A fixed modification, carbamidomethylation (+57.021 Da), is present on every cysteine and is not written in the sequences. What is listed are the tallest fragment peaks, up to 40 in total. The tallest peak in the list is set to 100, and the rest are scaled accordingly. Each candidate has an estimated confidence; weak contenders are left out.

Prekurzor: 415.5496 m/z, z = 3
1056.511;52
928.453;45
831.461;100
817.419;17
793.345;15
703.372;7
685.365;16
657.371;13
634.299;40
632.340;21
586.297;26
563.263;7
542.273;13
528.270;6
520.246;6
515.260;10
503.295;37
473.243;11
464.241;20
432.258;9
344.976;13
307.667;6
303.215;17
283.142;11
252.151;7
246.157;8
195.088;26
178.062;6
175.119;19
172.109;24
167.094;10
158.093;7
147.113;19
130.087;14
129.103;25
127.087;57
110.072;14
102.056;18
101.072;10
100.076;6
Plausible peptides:
1. [Carbamyl]-KQQNAEAEKR (55%)
2. K[Carbamyl]QQNAEAEKR (35%)
The doubt is over which residue is modified.
Neutral mass: 1243.627 Da
Peak assignments (first sequence): 1056.51 is y9-NH3; 928.45 is y8-NH3; 503.30 is y4; 172.11 is b1; 632.34 is y5; 464.24 is y8-H2O²⁺; 175.12 is y1; 102.06 is imm. E; 817.42 is y7; 303.22 is y2; 685.37 is y6-H2O; 542.27 is b4; 283.14 is b2-NH3; 473.24 is y8²⁺; 101.07 is imm. Q; 432.26 is y3; 252.15 is y4²⁺; 158.09 is y1-NH3; 703.37 is y6; 528.27 is y9-H2O²⁺; 307.67 is y5-H2O²⁺

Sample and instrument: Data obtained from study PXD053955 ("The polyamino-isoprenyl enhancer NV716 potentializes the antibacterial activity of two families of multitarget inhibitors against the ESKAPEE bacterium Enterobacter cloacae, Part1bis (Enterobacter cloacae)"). Source organism: Enterobacter cloacae. Experimental condition: strain: ATCC 23355; material: cell lysate; extract: streptavidin enrichment of click-labelled proteins. Peptides were produced with trypsin as the protease. Mass spectrometer used: Q Exactive Plus. Note that fragments of known charge are reported as if singly charged.